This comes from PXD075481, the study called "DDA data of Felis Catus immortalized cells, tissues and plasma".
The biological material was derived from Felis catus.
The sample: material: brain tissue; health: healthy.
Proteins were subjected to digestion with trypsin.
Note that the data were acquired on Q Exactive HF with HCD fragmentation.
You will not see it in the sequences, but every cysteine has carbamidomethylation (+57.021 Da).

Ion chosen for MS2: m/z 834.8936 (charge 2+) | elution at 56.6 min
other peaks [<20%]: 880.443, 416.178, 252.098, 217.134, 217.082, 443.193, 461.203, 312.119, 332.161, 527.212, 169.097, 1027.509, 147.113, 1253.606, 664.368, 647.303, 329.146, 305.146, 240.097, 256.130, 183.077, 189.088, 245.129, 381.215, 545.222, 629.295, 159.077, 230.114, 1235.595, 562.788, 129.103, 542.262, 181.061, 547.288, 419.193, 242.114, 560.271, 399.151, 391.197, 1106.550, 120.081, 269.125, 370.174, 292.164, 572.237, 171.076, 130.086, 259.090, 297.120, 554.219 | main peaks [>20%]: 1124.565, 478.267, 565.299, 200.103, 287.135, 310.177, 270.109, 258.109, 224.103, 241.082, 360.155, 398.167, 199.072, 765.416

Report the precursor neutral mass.
Subtract 1.00728 from the m/z and multiply the result by 2: 1667.773 Da.

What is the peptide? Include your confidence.
ESAQEPFDTVSPAYK
Confidence: 0.99
Lower-ranked matches: none found

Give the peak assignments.
1124.565 = y10, 478.267 = y4, 565.299 = y5, 200.103 = int(AQ), 287.135 = int(SAQ), 310.177 = y2, 270.109 = b3-H2O, 258.109 = int(QE), 360.155 = int(PFD), 398.167 = b4-H2O, 199.072 = b2-H2O, 765.416 = y7, 880.443 = y8, 416.178 = b4, 217.134 = int(PF-CO), 217.082 = b2, 461.203 = int(PFDT), 332.161 = int(PAY), 527.212 = b5-H2O, 169.097 = int(PA), 1027.509 = y9, 147.113 = y1, 1253.606 = y11, 664.368 = y6, 647.303 = int(PFDTVS), 329.146 = int(AQE), 240.097 = int(QE-H2O), 256.130 = int(SPA), 189.088 = a2, 245.129 = int(PF), 381.215 = y3, 545.222 = b5, 159.077 = int(SA), 230.114 = int(QE-CO), 1235.595 = y11-H2O, 562.788 = y10^2+, 129.103 = y1-H2O, 547.288 = y5-H2O, 419.193 = int(SPAY), 560.271 = int(PFDTV), 399.151 = b4-NH3, 1106.550 = y10-H2O, 120.081 = Imm-F, 269.125 = int(SAQ-H2O), 292.164 = y2-H2O, 130.086 = y1-NH3

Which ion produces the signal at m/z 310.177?
You are looking at y2 at m/z 310.177, which corresponds to the last 2 residues (YK), charge 1+.

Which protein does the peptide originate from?
Microtubule-associated protein (MAP2, A0ABI7YUH5), residues 766 to 780.